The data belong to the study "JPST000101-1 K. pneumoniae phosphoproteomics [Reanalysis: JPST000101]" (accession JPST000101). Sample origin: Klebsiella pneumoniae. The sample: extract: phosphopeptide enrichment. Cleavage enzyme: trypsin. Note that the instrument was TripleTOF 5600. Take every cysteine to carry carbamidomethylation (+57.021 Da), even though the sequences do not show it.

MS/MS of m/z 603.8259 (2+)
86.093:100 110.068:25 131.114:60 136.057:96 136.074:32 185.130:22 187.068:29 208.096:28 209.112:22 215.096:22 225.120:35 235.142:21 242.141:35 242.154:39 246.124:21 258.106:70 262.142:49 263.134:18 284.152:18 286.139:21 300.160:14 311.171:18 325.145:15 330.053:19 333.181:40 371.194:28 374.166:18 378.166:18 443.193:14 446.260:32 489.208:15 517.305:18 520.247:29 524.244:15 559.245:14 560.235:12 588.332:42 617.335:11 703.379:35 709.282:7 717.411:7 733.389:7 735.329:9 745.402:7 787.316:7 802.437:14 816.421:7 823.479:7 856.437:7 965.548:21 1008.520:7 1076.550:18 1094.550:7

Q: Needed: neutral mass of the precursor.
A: Computed: 1205.637 Da. Method: (m/z − 1.00728) × 2.

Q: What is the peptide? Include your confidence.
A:
#1 LQYVDAALADK	0.99

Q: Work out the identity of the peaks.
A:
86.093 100 n/a
110.068 25 n/a
131.114 60 n/a
136.057 96 n/a
136.074 32 immonium Y
185.130 22 n/a
187.068 29 n/a
208.096 28 n/a
209.112 22 n/a
215.096 22 n/a
225.120 35 b2-NH3
235.142 21 n/a
242.141 35 n/a
242.154 39 b2
246.124 21 n/a
258.106 70 n/a
262.142 49 y2
263.134 18 n/a
284.152 18 n/a
286.139 21 n/a
300.160 14 int LAD
311.171 18 n/a
325.145 15 n/a
330.053 19 n/a
333.181 40 y3
371.194 28 int DAAL
374.166 18 n/a
378.166 18 int YVD
443.193 14 n/a
446.260 32 y4
489.208 15 n/a
517.305 18 y5
520.247 29 n/a
524.244 15 n/a
559.245 14 n/a
560.235 12 n/a
588.332 42 y6
617.335 11 n/a
703.379 35 y7
709.282 7 n/a
717.411 7 n/a
733.389 7 n/a
735.329 9 n/a
745.402 7 n/a
787.316 7 n/a
802.437 14 y8
816.421 7 n/a
823.479 7 n/a
856.437 7 n/a
965.548 21 n/a
1008.520 7 n/a
1076.550 18 y10-NH3
1094.550 7 n/a

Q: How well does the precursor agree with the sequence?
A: Theoretical m/z 603.8219; mass error +6.7 ppm.